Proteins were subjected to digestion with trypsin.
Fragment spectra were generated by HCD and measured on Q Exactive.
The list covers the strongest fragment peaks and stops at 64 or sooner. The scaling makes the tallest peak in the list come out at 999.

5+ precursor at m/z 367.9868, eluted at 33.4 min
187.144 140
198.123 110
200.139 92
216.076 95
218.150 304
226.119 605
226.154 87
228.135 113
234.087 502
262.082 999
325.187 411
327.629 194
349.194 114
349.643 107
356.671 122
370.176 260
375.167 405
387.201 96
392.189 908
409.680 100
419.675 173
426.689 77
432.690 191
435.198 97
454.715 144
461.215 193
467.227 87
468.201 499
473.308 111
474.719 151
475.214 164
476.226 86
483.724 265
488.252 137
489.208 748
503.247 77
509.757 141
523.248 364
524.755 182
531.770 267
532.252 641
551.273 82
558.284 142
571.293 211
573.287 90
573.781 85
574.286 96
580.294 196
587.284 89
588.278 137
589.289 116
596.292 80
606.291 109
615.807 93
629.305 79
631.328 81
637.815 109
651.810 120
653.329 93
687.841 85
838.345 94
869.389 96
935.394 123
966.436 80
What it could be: none found
Neutral mass: 1834.898 Da